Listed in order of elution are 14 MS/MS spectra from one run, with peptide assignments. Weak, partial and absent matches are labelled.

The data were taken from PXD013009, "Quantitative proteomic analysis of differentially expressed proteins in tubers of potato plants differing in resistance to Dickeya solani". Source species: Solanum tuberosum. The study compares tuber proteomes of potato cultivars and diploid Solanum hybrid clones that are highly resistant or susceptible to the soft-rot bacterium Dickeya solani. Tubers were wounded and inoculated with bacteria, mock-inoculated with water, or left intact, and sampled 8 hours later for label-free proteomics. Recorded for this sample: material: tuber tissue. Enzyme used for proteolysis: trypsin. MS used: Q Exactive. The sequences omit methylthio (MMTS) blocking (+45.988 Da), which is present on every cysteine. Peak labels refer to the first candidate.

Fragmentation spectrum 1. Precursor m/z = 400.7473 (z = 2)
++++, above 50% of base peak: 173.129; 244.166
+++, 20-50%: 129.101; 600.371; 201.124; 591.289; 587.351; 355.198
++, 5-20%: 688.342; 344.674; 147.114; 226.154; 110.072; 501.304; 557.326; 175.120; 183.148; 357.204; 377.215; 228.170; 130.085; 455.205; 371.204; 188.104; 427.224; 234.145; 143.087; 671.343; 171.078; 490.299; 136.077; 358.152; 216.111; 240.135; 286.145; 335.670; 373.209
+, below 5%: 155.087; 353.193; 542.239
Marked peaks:
| m/z | ion |
|---|---|
| 147.114 | y1 |
| 244.166 | y2 |
| 373.209 | y3 |
| 501.304 | y4 |
| 600.371 | y5 |
| 201.124 | b2 |
| 557.326 | b5 |
| 130.085 | y1-NH3 |
| 226.154 | y2-H2O |
| 355.198 | y3-H2O |
| 173.129 | a2 |
| 228.170 | int VK |
Ranking: {"SLVKEPK": "very high"}
Calculated mass: 799.4804 Da
Precursor error: -0.4 ppm
Bonds covered: 5 of 6
Protein: Plasma membrane-associated cation-binding protein 1 (KY290_004551, A0ABQ7WDG8)
Location: 68-74
Observed mass: 799.480 Da
Order taken from the database: S1-L2

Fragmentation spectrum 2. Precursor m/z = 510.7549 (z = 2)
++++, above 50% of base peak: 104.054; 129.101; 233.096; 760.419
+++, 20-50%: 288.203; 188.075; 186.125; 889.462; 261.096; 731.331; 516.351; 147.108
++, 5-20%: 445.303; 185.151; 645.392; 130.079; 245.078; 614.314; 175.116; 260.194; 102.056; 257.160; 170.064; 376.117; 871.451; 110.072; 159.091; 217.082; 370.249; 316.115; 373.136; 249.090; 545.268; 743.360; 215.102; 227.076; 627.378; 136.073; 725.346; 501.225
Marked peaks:
| m/z | ion |
|---|---|
| 260.194 | y2 |
| 516.351 | y5 |
| 645.392 | y6 |
| 760.419 | y7 |
| 889.462 | y8 |
| 376.117 | b3 |
| 129.101 | y1-H2O |
| 627.378 | y6-H2O |
| 871.451 | y8-H2O |
| 233.096 | a2 |
| 186.125 | int GK |
| 217.082 | int ED-CO |
| 245.078 | int ED |
| 257.160 | int AGK |
| 316.115 | int DEA |
| 373.136 | int DEAG |
| 102.056 | immonium E |
| 104.054 | immonium M |
Ranking: {"MEDEAGKLK": "very high"}
Calculated mass: 1019.4957 Da
Precursor error: -0.5 ppm
Bonds covered: 5 of 8
Observed mass: 1019.495 Da
Order taken from the database: A5-K7, L8-K9

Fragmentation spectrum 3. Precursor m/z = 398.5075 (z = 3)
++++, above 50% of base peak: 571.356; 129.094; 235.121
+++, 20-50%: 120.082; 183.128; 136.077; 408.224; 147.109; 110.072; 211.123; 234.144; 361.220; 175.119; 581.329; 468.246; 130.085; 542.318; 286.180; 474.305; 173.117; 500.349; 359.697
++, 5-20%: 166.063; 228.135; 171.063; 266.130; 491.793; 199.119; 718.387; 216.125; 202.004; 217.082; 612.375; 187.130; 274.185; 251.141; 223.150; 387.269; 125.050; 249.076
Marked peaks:
| m/z | ion |
|---|---|
| 234.144 | y2 |
| 468.246 | y4 |
| 581.329 | y5 |
| 718.387 | y6 |
| 359.697 | y6 2+ |
| 408.224 | y7 2+ |
| 130.085 | y1-NH3 |
| 110.072 | immonium H |
| 136.077 | immonium Y |
Ranking: {"NCDPHIAYSK": "very high"}
Calculated mass: 1192.5005 Da
Precursor error: +0.1 ppm
Bonds covered: 5 of 9
Observed mass: 1192.501 Da
Order taken from the database: N1-D3, A7-Y8, S9-K10

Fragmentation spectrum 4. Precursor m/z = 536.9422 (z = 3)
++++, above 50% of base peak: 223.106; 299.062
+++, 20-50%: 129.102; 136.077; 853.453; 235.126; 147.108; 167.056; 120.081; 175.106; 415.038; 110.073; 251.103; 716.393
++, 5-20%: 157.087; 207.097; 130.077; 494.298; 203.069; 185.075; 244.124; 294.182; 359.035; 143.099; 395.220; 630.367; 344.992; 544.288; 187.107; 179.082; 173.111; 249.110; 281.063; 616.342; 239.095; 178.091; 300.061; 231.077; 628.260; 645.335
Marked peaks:
| m/z | ion |
|---|---|
| 716.393 | y6 |
| 853.453 | y7 |
| 544.288 | y9 2+ |
| 251.103 | b2 |
| 223.106 | a2 |
| 110.073 | immonium H |
| 136.077 | immonium Y |
Ranking: {"SYLSAPHHAELVER": "high"}
Calculated mass: 1607.8056 Da
Precursor error: -0.5 ppm
Bonds covered: 4 of 13
Protein: MI domain-containing protein (KY290_020160, A0ABQ7VIY4)
Location: 378-391
Observed mass: 1607.805 Da
Order taken from the database: S1-Y2, L3-A5, P6-H7, A9-R14

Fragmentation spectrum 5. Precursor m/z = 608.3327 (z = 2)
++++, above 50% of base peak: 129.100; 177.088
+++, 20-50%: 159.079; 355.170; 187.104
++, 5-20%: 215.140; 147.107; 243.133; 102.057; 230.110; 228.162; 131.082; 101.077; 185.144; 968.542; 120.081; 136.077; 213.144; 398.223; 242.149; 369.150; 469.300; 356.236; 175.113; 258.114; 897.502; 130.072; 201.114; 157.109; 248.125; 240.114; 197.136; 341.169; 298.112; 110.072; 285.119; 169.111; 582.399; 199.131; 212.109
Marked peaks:
| m/z | ion |
|---|---|
| 177.088 | y2 |
| 248.125 | y3 |
| 582.399 | b5 |
| 897.502 | b8 |
| 968.542 | b9 |
| 159.079 | y2-H2O |
| 230.110 | y3-H2O |
| 102.057 | immonium E |
Ranking: {"VKQLLEEGAASA": "high"}
Calculated mass: 1214.6507 Da
Precursor error: +0.1 ppm
Bonds covered: 4 of 11
Observed mass: 1214.651 Da
Order taken from the database: V1-L5, E6-G8, S11-A12

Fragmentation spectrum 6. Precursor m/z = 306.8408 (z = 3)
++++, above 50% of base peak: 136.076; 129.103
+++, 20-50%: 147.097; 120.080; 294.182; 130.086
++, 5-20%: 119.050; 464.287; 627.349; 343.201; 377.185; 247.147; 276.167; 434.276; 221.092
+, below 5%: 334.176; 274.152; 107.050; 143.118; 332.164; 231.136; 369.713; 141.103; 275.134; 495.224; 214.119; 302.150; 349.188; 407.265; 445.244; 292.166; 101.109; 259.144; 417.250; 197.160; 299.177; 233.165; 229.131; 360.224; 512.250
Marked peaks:
| m/z | ion |
|---|---|
| 294.182 | y2 |
| 407.265 | y3 |
| 464.287 | y4 |
| 627.349 | y5 |
| 292.166 | b2 |
| 512.250 | b4 |
| 129.103 | y1-H2O |
| 130.086 | y1-NH3 |
| 369.713 | y6-NH3 2+ |
| 274.152 | b2-H2O |
| 495.224 | b4-NH3 |
| 221.092 | int YG |
| 334.176 | int YGL |
| 349.188 | int KYG |
| 101.109 | immonium K |
| 120.080 | immonium F |
| 136.076 | immonium Y |
Ranking: {"YKYGLFK": "very high"}
Calculated mass: 917.5011 Da
Precursor error: -0.6 ppm
Bonds covered: 4 of 6
Observed mass: 917.501 Da
Order taken from the database: Y1-K2, F6-K7

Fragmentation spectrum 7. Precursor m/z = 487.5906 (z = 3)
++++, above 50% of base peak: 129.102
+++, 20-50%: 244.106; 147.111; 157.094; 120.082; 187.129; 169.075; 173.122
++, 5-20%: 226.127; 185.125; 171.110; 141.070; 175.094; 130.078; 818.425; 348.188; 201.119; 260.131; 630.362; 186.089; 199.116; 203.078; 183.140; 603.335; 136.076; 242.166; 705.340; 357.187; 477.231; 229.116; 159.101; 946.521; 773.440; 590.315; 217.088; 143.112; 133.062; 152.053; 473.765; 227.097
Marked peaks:
| m/z | ion |
|---|---|
| 147.111 | y1 |
| 348.188 | y3 |
| 477.231 | y4 |
| 590.315 | y5 |
| 705.340 | y6 |
| 818.425 | y7 |
| 946.521 | y8 |
| 473.765 | y8 2+ |
| 186.089 | b2 |
| 129.102 | y1-H2O |
Ranking: {"ANDTIKLDLESNK": "very high"}
Calculated mass: 1459.7518 Da
Precursor error: -1.3 ppm
Bonds covered: 8 of 12
Observed mass: 1459.750 Da
Order taken from the database: A1-N2, D3-I5, S11-N12

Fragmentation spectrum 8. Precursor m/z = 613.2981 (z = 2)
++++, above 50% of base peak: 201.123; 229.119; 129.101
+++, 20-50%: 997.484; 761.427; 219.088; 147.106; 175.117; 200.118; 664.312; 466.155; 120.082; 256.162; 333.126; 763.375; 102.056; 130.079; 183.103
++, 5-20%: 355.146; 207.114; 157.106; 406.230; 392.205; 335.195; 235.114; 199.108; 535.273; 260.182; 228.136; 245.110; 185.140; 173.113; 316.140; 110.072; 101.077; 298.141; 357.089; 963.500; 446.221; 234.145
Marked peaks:
| m/z | ion |
|---|---|
| 234.145 | y2 |
| 335.195 | y3 |
| 406.230 | y4 |
| 535.273 | y5 |
| 664.312 | y6 |
| 997.484 | y9 |
| 229.119 | b2 |
| 129.101 | y1-H2O |
| 298.141 | b3-H2O |
| 201.123 | a2 |
| 102.056 | immonium E |
| 120.082 | immonium F |
Ranking: {"VESFVEEATSK": "very high"}
Calculated mass: 1224.5874 Da
Precursor error: -4.7 ppm
Bonds covered: 6 of 10
Observed mass: 1224.582 Da
Order taken from the database: V1-E2, S3-V5, S10-K11

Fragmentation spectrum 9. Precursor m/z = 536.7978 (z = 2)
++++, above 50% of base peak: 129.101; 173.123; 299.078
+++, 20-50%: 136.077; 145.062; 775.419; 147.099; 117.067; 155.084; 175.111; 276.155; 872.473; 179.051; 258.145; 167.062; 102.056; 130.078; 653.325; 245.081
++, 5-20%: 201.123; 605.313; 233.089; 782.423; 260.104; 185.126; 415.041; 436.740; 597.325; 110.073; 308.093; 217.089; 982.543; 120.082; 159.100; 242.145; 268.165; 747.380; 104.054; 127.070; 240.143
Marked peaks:
| m/z | ion |
|---|---|
| 276.155 | y2 |
| 605.313 | y5 |
| 775.419 | y7 |
| 872.473 | y8 |
| 436.740 | y8 2+ |
| 201.123 | b2 |
| 129.101 | y1-H2O |
| 258.145 | y2-H2O |
| 102.056 | immonium E |
Ranking: {"SLPGLTIDEK": "high"}
Calculated mass: 1071.5812 Da
Precursor error: -0.1 ppm
Bonds covered: 4 of 9
Observed mass: 1071.581 Da
Order taken from the database: S1-L2, G4-L5, T6-D8, E9-K10

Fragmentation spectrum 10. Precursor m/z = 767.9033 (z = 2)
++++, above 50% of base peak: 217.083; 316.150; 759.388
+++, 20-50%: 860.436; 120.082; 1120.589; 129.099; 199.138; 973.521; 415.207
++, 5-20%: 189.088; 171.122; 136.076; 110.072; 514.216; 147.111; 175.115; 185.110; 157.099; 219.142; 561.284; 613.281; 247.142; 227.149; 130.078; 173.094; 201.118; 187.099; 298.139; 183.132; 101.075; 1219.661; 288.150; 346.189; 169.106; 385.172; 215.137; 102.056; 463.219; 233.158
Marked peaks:
| m/z | ion |
|---|---|
| 147.111 | y1 |
| 561.284 | y5 |
| 759.388 | y7 |
| 860.436 | y8 |
| 973.521 | y9 |
| 1120.589 | y10 |
| 1219.661 | y11 |
| 217.083 | b2 |
| 316.150 | b3 |
| 298.139 | b3-H2O |
| 189.088 | a2 |
| 288.150 | a3 |
| 247.142 | int VF |
| 385.172 | int PTGE |
| 514.216 | int PTGEE |
| 613.281 | int PTGEEV |
| 102.056 | immonium E |
| 120.082 | immonium F |
Ranking: {"SEVVFITPTGEEVK": "very high"}
Calculated mass: 1533.7926 Da
Precursor error: -0.4 ppm
Bonds covered: 8 of 13
Observed mass: 1533.792 Da
Order taken from the database: S1-E2, P8-T9, G10-V13

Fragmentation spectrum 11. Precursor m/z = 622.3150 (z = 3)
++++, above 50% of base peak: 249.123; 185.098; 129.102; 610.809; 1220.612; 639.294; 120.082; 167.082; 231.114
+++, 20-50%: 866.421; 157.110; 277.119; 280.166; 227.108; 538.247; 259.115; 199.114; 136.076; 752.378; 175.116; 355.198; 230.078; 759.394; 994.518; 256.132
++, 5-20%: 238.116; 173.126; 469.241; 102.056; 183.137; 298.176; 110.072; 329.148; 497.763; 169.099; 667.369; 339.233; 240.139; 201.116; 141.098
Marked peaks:
| m/z | ion |
|---|---|
| 538.247 | y4 |
| 639.294 | y5 |
| 752.378 | y6 |
| 866.421 | y7 |
| 994.518 | y8 |
| 497.763 | y8 2+ |
| 1220.612 | y10 |
| 610.809 | y10 2+ |
| 759.394 | y13 2+ |
| 277.119 | b2 |
| 157.110 | y1-H2O |
| 102.056 | a1 |
| 249.123 | a2 |
| 280.166 | int PSI-H2O |
| 298.176 | int PSI |
| 355.198 | int PEK |
| 469.241 | int PEKN |
| 120.082 | immonium F |
Ranking: {"EFAPSIPEKNITCLTR": "very high"}
Calculated mass: 1863.9223 Da
Precursor error: +0.5 ppm
Bonds covered: 8 of 15
Observed mass: 1863.923 Da
Order taken from the database: E1-F2, P4-I6, P7-E8, C13-R16

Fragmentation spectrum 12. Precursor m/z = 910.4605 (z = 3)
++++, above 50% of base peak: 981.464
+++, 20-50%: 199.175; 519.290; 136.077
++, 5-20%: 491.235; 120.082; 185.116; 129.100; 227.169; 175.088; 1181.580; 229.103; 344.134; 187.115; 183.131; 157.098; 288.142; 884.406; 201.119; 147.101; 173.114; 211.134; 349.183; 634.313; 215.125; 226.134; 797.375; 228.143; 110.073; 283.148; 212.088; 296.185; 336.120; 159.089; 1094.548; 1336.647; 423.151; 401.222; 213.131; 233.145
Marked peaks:
| m/z | ion |
|---|---|
| 349.183 | y3 |
| 519.290 | y5 |
| 634.313 | y6 |
| 797.375 | y7 |
| 884.406 | y8 |
| 981.464 | y9 |
| 491.235 | y9 2+ |
| 1094.548 | y10 |
| 1181.580 | y11 |
| 1336.647 | b13 |
| 336.120 | int YGD |
| 423.151 | int SYGD |
| 136.077 | immonium Y |
Ranking: {"LISSPLTMASYGDVLSLPSYDAVSSR": "high"}
Calculated mass: 2728.3629 Da
Precursor error: -1.2 ppm
Bonds covered: 9 of 25
Observed mass: 2728.360 Da
Order taken from the database: L1-D13, V14-L15, A22-V23, S24-R26

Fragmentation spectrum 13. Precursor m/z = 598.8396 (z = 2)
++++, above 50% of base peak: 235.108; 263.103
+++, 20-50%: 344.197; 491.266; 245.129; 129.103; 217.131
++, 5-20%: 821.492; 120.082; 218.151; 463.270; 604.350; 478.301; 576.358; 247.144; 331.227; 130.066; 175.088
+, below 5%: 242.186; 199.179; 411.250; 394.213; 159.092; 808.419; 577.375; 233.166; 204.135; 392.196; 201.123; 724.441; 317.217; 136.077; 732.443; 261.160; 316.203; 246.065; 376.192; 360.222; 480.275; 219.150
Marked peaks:
| m/z | ion |
|---|---|
| 218.151 | y2 |
| 478.301 | y4 |
| 577.375 | y5 |
| 724.441 | y6 |
| 821.492 | y7 |
| 411.250 | y7 2+ |
| 263.103 | b2 |
| 376.192 | b3 |
| 201.123 | y2-NH3 |
| 235.108 | a2 |
| 219.150 | int FV-CO |
| 233.166 | int FI-CO |
| 242.186 | int IK |
| 245.129 | int PF |
| 247.144 | int FV |
| 261.160 | int FI |
| 344.197 | int PFV |
| 394.213 | int FVF |
| 491.266 | int PFVF |
| 604.350 | int PFVFI |
| 732.443 | int PFVFIK |
| 120.082 | immonium F |
Ranking: {"DFIPFVFIKA": "low", "DFLPFVFIKA": "low"}
These differ only by I and L, which have the same mass.
Observed mass: 1195.665 Da

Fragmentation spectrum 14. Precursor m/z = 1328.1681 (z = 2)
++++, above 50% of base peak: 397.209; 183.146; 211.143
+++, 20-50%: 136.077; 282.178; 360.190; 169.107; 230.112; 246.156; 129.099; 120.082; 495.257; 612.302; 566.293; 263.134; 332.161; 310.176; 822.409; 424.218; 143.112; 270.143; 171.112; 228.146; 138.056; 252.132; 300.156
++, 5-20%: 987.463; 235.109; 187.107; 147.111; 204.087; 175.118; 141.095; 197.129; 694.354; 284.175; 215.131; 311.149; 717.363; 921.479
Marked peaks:
| m/z | ion |
|---|---|
| 147.111 | y1 |
| 310.176 | y2 |
| 424.218 | y3 |
| 495.257 | y4 |
| 566.293 | y5 |
| 694.354 | y6 |
| 822.409 | y7 |
| 921.479 | y8 |
| 235.109 | b2 |
| 332.161 | b3 |
| 300.156 | int LAD |
| 397.209 | int PLAD |
| 612.302 | int PLADSQ |
| 136.077 | immonium Y |
Ranking: {"AYPLADSQLTTTIMDLVQQAANYK": "high"}
Calculated mass: 2654.3262 Da
Precursor error: -1.7 ppm
Bonds covered: 10 of 23
Observed mass: 2654.322 Da
Order taken from the database: A1-Y2, L4-L16